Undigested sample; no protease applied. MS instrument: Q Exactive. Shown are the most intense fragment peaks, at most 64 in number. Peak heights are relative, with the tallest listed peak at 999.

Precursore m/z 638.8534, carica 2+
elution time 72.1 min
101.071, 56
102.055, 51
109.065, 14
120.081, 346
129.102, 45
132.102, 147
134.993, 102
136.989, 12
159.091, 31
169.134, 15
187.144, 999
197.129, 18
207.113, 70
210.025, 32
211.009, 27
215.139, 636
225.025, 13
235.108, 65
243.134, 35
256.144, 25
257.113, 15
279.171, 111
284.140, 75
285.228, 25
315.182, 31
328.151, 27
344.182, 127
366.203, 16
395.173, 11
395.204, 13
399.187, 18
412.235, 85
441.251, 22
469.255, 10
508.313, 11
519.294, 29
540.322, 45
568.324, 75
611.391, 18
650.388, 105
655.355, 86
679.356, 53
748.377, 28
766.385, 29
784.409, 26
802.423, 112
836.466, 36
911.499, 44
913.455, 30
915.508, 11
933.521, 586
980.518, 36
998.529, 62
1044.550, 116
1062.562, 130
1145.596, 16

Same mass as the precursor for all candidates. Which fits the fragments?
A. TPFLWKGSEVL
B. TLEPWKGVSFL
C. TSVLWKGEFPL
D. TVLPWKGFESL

Best fit: B
Matched b and y ions by option: 2 for A, 12 for B, 2 for C and 2 for D.

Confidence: 0.99
Marked peaks:
Imm-E: 102.055
Imm-F: 120.081
y1: 132.102
Imm-W: 159.091
a2: 187.144
b2-H2O: 197.129
internal SF-CO: 207.113
b2: 215.139
internal SF: 235.108
internal LE: 243.134
internal PW-CO: 256.144
y2: 279.171
internal PW: 284.140
internal WK: 315.182
b3: 344.182
y3: 366.203
internal PWK: 412.235
internal PWKG: 469.255
internal PWKGV: 568.324
y6: 650.388
internal PWKGVS: 655.355
y7: 836.466
b8: 911.499
y8-H2O: 915.508
y8: 933.521
b9-H2O: 980.518
b9: 998.529
y9-H2O: 1044.550
y9: 1062.562
b10: 1145.596